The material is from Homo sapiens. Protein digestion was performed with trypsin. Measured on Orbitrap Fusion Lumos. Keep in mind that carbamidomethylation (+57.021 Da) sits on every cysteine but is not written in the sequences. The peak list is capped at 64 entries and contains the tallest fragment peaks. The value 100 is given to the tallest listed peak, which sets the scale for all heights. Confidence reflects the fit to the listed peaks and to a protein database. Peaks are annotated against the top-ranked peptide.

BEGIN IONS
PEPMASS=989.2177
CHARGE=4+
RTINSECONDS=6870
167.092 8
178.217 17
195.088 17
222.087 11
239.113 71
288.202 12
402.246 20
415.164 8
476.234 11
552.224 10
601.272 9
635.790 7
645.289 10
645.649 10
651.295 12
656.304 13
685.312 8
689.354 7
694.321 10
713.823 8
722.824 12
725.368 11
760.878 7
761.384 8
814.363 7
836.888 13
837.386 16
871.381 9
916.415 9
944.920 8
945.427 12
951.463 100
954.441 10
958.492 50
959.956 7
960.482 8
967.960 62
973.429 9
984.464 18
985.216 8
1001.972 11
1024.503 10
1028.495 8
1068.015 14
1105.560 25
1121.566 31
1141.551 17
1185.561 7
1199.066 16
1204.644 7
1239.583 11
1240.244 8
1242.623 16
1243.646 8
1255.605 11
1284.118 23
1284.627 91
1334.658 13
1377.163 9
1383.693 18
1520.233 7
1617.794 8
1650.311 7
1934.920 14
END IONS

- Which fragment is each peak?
  b_2 (239.11) | y_2 (288.20) | y_3 (402.25) | internal PGME (415.16) | y_8^2 (476.23) | internal PGMEH (552.22) | b_11^2 (601.27) | y_17^3 (645.65) | b_6 (656.30) | b_13-18^2 (685.31) | b_13^2 (694.32) | b_14-18^2 (713.82) | b_14^2 (722.82) | y_6 (725.37) | y_13^2 (760.88) | y_13^2 M+1 (761.38) | b_16^2 (836.89) | y_7-17 (837.39) | b_8 (916.42) | b_18-18^2 (944.92) | b_18-17^2 (945.43) | y_8 (951.46) | y_17^2 (967.96) | b_9 (973.43) | b_19-17^2 (1001.97) | y_18^2 (1024.50) | y_19^2 (1068.02) | y_10 (1121.57) | y_20^2 (1141.55) | y_21^2 (1199.07) | y_22^2 (1255.61) | y_23^2 (1284.12) | y_11 (1284.63) | y_25^2 (1377.16) | y_12 (1383.69) | y_17 (1934.92)

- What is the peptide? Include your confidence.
  THSDSKPYGPMSVGLDFSLPGMEHVYGIPEHADNLR
Assignment confidence: 0.99
Probably co-isolated: DLLNRVDSDTLCTEEVFPTAGAGTDLR/3 at m/z 989.14, with y_7 (689.35) | y_10 (958.49) | b_9 (1028.50) | y_11 (1105.56) | b_11 (1242.62)